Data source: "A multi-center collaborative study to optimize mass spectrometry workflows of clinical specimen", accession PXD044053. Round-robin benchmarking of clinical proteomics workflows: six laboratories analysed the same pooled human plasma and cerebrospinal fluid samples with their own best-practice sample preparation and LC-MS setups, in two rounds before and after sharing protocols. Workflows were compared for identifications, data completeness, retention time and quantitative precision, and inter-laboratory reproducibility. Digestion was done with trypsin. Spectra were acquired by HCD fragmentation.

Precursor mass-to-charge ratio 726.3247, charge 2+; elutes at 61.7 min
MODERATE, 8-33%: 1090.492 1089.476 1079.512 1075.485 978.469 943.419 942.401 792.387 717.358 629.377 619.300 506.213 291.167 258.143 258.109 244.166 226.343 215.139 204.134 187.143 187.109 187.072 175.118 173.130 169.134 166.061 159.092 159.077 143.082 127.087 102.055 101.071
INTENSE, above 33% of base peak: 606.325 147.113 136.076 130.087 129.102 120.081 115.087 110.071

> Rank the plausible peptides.
#1 AADDTWE[+57.0215]PFASGK | fairly confident, 90%

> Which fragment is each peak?
a2 = 115.087, Imm-F = 120.081, y1-H2O = 129.102, y1-NH3 = 130.087, b2 = 143.082, y1 = 147.113, internal AS = 159.077, Imm-W = 159.092, internal AD = 187.072, y2-NH3 = 187.109, y2 = 204.134, b3 = 258.109, y3 = 291.167, y6 = 606.325, y7 = 792.387, y8 = 978.469, y9 = 1079.512

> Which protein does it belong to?
Transthyretin (TTR, P02766), residues 56 to 68.

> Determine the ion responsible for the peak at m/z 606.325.
m/z 606.325 is labelled y6, which refers to the last 6 residues (PFASGK), charge 1+.

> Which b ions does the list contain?
b2 and b3.

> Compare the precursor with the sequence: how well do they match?
The calculated m/z comes out at 726.3255, for an error of -1.1 ppm.